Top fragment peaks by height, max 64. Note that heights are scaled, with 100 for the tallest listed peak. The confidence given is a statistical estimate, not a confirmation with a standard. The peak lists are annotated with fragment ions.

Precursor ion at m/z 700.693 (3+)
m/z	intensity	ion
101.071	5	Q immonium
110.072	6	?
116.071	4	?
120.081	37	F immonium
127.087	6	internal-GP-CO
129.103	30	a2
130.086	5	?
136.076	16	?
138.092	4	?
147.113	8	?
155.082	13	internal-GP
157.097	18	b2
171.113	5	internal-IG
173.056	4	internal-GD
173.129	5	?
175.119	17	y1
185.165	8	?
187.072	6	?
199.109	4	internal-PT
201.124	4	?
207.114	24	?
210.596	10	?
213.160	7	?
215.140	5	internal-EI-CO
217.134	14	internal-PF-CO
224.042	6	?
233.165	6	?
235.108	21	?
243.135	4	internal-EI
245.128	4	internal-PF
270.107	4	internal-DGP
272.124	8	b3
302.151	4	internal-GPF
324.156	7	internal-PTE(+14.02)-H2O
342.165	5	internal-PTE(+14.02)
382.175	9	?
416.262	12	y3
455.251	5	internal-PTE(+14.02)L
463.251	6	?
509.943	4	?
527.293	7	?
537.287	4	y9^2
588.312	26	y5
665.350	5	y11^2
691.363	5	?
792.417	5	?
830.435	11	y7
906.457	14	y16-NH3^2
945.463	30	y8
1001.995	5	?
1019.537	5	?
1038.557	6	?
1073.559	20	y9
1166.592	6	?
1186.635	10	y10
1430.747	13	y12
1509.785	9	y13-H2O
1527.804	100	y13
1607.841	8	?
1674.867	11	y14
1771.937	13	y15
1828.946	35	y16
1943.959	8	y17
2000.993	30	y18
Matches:
#1 VGDGPFPTE(+14.02)LKDEIGDQIR (probable)
Elemental formula: C92H146N24O32
Monoisotopic mass: 2099.0535 Da
Backbone bonds with an ion: 15 of 18
Source protein: Adenylosuccinate synthetase (purA, P29726)
Residues: 272-290
Species: Bacillus subtilis

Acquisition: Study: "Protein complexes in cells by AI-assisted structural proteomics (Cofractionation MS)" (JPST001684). Organism of origin: Bacillus subtilis subsp. subtilis str. 168. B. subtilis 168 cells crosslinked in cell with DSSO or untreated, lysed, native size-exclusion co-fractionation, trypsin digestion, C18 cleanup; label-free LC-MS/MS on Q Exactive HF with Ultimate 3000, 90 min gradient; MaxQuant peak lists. Conditions of this sample: strain: 168. Proteolysis was carried out with trypsin.